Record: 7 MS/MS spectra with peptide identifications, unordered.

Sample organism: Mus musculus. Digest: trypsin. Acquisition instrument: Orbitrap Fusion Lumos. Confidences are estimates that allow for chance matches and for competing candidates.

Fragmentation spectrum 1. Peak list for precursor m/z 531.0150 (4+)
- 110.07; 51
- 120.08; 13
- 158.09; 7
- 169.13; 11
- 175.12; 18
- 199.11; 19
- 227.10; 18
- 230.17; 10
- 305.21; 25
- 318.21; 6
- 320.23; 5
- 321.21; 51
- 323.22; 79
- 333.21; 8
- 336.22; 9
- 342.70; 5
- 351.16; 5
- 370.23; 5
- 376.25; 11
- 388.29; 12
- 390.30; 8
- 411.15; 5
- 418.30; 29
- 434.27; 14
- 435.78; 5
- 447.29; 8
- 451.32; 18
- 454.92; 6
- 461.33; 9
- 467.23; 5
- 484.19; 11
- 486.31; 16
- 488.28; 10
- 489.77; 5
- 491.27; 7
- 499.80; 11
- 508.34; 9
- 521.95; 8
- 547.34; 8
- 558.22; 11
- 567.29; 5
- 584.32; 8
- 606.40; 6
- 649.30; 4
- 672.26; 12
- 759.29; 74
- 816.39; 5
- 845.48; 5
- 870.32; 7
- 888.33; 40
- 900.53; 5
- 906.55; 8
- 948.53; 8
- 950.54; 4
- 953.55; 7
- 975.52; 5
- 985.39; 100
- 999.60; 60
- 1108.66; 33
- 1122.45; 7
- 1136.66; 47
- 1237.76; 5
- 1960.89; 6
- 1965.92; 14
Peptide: [+304.2071]-IC[+45.9877]K[+304.2071]HPESNFC[+45.9877]SR
Match confidence: highly likely, 90%
Identified fragments: y1 at 175.12, y3 at 411.15, y4 at 558.22, y5 at 672.26, y6 at 759.29, y7 at 888.33, y8 at 985.39, y9 at 1122.45, b1 at 418.30, b2 at 567.29, b3 at 999.60, b4 at 1136.66, b6+++ at 454.92, b8+++ at 521.95, y1-NH3 at 158.09, y7-H2O at 870.32, y8-H2O++ at 484.19, a1 at 390.30, a4 at 1108.66, int(PE-CO) at 199.11, int(PE) at 227.10, imm. H at 110.07, imm. F at 120.08, tag ion at 305.21

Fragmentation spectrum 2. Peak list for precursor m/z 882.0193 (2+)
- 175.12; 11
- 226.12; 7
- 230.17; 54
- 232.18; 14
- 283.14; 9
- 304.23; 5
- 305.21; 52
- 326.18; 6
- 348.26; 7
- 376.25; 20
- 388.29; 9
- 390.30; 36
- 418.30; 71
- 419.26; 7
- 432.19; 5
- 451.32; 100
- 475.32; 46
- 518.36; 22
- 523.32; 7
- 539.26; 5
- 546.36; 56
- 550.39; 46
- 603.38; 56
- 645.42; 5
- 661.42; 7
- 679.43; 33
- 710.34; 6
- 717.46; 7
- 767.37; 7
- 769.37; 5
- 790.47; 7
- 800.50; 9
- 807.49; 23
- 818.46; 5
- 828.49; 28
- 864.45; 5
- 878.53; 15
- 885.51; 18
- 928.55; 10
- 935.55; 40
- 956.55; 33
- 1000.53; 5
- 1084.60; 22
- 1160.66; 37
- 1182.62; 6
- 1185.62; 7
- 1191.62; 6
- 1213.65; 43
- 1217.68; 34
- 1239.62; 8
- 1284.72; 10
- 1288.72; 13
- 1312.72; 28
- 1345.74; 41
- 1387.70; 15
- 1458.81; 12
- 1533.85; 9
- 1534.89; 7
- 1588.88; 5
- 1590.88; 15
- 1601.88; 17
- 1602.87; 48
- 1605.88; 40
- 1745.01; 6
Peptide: (tmtpro)-LGAGPQGAQEVK(tmtpro)
Match confidence: almost certain, 99%
Identified fragments: y1 at 451.32, y2 at 550.39, y3 at 679.43, y4 at 807.49, y5 at 878.53, y6 at 935.55, y8 at 1160.66, y9 at 1217.68, y10 at 1288.72, y11 at 1345.74, b1 at 418.30, b2 at 475.32, b3 at 546.36, b4 at 603.38, b6 at 828.49, b7 at 885.51, b8 at 956.55, b9 at 1084.60, b10 at 1213.65, b11 at 1312.72, y3-H2O at 661.42, y4-NH3 at 790.47, a1 at 390.30, a3 at 518.36, a6 at 800.50, a8 at 928.55, a11 at 1284.72, int(PQ) at 226.12, int(GPQ) at 283.14, tag ion at 305.21

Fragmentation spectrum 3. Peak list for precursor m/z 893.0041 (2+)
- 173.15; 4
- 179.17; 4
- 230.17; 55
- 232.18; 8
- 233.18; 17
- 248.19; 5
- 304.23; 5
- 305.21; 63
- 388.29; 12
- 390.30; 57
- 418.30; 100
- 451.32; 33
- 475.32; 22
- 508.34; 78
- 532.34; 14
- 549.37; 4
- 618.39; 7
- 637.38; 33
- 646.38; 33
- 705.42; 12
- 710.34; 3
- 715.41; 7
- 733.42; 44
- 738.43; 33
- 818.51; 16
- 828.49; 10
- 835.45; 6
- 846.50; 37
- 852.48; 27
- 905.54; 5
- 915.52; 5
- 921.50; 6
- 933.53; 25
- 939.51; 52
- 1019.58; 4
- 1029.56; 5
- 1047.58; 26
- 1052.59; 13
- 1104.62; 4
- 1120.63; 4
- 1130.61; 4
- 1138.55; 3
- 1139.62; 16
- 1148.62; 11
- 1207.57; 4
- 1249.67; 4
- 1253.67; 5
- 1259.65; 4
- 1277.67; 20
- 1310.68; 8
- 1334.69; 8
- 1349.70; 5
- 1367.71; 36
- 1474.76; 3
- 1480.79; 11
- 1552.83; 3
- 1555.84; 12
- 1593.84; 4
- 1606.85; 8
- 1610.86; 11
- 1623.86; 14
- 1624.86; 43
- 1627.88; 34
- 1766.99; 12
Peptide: (tmtpro)-IGGNSLSNTEGK(tmtpro)
Match confidence: almost certain, 99%
Identified fragments: y1 at 451.32, y2 at 508.34, y3 at 637.38, y4 at 738.43, y5 at 852.48, y6 at 939.51, y7 at 1052.59, y8 at 1139.62, y9 at 1253.67, y10 at 1310.68, y11 at 1367.71, b1 at 418.30, b2 at 475.32, b3 at 532.34, b4 at 646.38, b5 at 733.42, b6 at 846.50, b7 at 933.53, b8 at 1047.58, b9 at 1148.62, b10 at 1277.67, b11 at 1334.69, y5-NH3 at 835.45, y6-H2O at 921.50, y11-H2O at 1349.70, b5-H2O at 715.41, b6-H2O at 828.49, b7-H2O at 915.52, b8-H2O at 1029.56, b9-H2O at 1130.61, b10-H2O at 1259.65, a1 at 390.30, a4 at 618.39, a5 at 705.42, a6 at 818.51, a7 at 905.54, a8 at 1019.58, a9 at 1120.63, a10 at 1249.67, tag ion at 305.21

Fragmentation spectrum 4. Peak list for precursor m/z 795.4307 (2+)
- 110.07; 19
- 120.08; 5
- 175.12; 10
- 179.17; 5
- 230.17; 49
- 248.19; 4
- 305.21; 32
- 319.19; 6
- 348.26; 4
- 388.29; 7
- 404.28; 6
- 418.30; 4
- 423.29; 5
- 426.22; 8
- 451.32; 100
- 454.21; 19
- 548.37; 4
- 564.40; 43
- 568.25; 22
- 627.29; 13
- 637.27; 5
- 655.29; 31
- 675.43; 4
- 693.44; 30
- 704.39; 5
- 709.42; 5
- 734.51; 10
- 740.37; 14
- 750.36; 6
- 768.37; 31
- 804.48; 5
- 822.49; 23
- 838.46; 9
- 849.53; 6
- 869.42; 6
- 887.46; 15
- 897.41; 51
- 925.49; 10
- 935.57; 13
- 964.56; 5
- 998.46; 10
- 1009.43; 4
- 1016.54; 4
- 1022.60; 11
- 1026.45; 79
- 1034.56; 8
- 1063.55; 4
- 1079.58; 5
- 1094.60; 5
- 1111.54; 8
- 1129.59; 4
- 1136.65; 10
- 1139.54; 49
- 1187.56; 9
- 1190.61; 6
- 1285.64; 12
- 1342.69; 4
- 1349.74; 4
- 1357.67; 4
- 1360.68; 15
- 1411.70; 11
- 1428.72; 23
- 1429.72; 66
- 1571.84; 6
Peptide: [+304.2071]-C[+45.9877]NSLEEIK[+304.2071]
Match confidence: highly likely, 90%
Identified fragments: y1 at 451.32, y2 at 564.40, y3 at 693.44, y4 at 822.49, y5 at 935.57, y6 at 1022.60, y7 at 1136.65, b1 at 454.21, b2 at 568.25, b3 at 655.29, b4 at 768.37, b5 at 897.41, b6 at 1026.45, b7 at 1139.54, y3-H2O at 675.43, y4-H2O at 804.48, b3-H2O at 637.27, b4-H2O at 750.36, b6-NH3 at 1009.43, a1 at 426.22, a3 at 627.29, a4 at 740.37, a5 at 869.42, a6 at 998.46, a7 at 1111.54, tag ion at 305.21

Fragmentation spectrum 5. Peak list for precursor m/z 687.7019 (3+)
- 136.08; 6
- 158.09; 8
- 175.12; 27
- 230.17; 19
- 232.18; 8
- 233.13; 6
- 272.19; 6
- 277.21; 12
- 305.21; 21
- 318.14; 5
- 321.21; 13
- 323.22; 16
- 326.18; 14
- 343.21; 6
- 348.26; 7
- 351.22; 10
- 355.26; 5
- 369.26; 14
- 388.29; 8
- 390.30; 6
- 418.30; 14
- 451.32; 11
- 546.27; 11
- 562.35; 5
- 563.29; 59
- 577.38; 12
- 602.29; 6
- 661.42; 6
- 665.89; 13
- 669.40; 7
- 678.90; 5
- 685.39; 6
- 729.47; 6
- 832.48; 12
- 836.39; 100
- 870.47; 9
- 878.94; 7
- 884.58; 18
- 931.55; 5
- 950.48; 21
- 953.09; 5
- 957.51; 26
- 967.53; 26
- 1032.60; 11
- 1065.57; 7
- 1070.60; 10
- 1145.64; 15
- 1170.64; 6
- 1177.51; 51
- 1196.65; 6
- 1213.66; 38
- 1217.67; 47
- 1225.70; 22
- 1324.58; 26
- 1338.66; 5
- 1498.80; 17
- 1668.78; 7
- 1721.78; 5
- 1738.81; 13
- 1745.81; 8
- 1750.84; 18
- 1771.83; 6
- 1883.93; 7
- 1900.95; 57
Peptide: (tmtpro)-K(tmtpro)FPEDGSEPYGAR
Match confidence: almost certain, 99%
Identified fragments: y1 at 175.12, y5 at 563.29, y8 at 836.39, y11 at 1177.51, y12 at 1324.58, b1++ at 369.26, b2 at 884.58, b5 at 1225.70, b7++ at 685.39, b8 at 1498.80, y1-NH3 at 158.09, y5-NH3 at 546.27, int(PYG) at 318.14, imm. Y at 136.08, tag ion at 305.21

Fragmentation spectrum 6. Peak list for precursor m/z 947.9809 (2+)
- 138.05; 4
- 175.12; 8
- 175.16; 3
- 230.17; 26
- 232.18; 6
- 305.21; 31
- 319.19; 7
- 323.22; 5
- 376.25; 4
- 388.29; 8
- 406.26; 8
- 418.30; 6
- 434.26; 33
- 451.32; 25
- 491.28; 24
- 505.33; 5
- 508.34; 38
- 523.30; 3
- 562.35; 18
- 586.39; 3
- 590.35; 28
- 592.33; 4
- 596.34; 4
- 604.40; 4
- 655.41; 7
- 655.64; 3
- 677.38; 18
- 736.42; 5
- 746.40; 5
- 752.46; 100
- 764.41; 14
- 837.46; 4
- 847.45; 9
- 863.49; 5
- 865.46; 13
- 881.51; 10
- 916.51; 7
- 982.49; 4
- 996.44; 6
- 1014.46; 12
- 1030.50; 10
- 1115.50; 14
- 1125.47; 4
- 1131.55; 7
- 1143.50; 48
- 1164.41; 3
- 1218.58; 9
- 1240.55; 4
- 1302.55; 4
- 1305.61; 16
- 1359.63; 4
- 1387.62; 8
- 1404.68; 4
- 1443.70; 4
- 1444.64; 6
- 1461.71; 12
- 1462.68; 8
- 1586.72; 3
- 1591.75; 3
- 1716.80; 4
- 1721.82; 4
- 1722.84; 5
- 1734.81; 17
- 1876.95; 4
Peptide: [+304.2071]-EGVSSTC[+45.9877]EPFGK[+304.2071]
Match confidence: highly likely, 90%
Identified fragments: y1 at 451.32, y2 at 508.34, y3 at 655.41, y4 at 752.46, y5 at 881.51, y6 at 1030.50, y7 at 1131.55, y8 at 1218.58, y9 at 1305.61, y10 at 1404.68, y11 at 1461.71, b1 at 434.26, b2 at 491.28, b3 at 590.35, b4 at 677.38, b5 at 764.41, b6 at 865.46, b7 at 1014.46, b8 at 1143.50, b9 at 1240.55, b10 at 1387.62, b11 at 1444.64, y5-H2O at 863.49, y11-H2O at 1443.70, b5-H2O at 746.40, b6-H2O at 847.45, b7-H2O at 996.44, a1 at 406.26, a3 at 562.35, a5 at 736.42, a6 at 837.46, a8 at 1115.50, a10 at 1359.63, tag ion at 305.21

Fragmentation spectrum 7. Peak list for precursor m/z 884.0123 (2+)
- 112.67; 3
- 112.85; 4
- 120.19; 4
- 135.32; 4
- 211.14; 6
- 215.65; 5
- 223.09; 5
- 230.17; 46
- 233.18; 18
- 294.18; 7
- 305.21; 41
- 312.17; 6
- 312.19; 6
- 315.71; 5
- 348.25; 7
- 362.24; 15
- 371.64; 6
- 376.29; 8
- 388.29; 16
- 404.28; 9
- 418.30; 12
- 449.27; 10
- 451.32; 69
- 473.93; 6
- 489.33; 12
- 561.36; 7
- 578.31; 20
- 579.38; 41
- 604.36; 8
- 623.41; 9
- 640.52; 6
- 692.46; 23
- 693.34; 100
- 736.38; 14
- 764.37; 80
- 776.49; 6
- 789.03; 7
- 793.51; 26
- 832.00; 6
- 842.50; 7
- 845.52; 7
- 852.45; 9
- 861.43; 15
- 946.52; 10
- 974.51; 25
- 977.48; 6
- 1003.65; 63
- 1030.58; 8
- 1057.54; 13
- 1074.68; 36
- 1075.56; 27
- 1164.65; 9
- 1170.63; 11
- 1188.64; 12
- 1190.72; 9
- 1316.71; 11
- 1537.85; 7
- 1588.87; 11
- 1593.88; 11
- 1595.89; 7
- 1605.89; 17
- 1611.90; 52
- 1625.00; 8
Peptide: (tmtpro)-GSEDAPLTLQK(tmtpro)
Match confidence: almost certain, 99%
Identified fragments: y1 at 451.32, y2 at 579.38, y3 at 692.46, y4 at 793.51, y6 at 1003.65, y7 at 1074.68, b1 at 362.24, b2 at 449.27, b3 at 578.31, b4 at 693.34, b5 at 764.37, b6 at 861.43, b7 at 974.51, b8 at 1075.56, b9 at 1188.64, b10 at 1316.71, y2-H2O at 561.36, y4-NH3 at 776.49, b8-H2O at 1057.54, b9-H2O at 1170.63, a5 at 736.38, a7 at 946.52, int(PL) at 211.14, int(PLT-H2O) at 294.18, int(PLT) at 312.19, tag ion at 305.21